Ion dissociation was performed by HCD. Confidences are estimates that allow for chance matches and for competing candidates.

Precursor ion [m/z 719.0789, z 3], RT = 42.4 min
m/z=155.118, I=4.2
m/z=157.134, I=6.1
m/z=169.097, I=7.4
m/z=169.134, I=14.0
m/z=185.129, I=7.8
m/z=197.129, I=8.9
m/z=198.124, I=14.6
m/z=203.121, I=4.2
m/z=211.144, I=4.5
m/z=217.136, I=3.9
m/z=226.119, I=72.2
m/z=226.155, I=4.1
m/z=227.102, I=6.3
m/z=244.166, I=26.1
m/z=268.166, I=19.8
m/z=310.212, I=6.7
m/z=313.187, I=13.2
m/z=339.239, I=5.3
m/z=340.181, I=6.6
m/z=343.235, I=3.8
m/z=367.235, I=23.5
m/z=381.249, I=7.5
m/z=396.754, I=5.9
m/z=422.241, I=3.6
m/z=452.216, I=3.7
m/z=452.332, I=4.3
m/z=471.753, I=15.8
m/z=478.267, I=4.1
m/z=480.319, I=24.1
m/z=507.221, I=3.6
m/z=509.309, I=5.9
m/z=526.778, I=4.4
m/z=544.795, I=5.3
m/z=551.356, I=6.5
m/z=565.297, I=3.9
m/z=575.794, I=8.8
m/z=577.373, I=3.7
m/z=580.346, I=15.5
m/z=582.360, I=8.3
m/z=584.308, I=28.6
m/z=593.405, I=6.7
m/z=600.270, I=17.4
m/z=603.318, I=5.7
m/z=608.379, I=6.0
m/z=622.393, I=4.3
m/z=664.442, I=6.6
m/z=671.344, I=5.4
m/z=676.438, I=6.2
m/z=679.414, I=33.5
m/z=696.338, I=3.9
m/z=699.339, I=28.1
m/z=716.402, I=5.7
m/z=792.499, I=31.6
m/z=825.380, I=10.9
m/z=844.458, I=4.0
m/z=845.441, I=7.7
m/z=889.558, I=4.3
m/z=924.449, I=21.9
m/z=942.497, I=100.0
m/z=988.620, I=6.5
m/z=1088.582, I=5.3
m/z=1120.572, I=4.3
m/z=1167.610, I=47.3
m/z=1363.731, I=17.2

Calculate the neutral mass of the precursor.
It is 2154.215 Da, since (m/z − 1.00728) × 3 gives that value.

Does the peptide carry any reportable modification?
No, none.

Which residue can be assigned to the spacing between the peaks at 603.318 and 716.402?
Taking the difference yields 113.084, in agreement with leucine or isoleucine (L/I), residue mass 113.084.

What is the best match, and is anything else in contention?
LAQPAVVLPVPQPEIMEVPK
Assignment confidence: high

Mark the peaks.
157.13 is a2; 169.10 is internal-PA; 169.13 is internal-PV-CO; 185.13 is b2; 197.13 is internal-PV; 198.12 is internal-QP-CO; 211.14 is internal-LP; 226.12 is internal-QP; 226.16 is y2-H2O; 227.10 is internal-PE; 244.17 is y2; 268.17 is internal-PAV; 310.21 is internal-VLP; 313.19 is b3; 343.24 is y3; 367.24 is internal-PAVV; 422.24 is internal-PVPQ; 452.22 is internal-PQPE; 471.75 is y8^2; 480.32 is internal-PAVVL; 526.78 is y9-H2O^2; 565.30 is internal-PQPEI; 575.79 is y10-NH3^2; 577.37 is internal-PAVVLP; 580.35 is b6; 584.31 is y10^2; 600.27 is internal-PEIME; 603.32 is y5; 679.41 is b7; 696.34 is internal-PQPEIM; 699.34 is internal-PEIMEV; 716.40 is y6; 792.50 is b8; 845.44 is y7; 889.56 is b9; 942.50 is y8; 988.62 is b10; 1167.61 is y10; 1363.73 is y12

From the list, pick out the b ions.
b2, b3, b6, b7, b8, b9 and b10.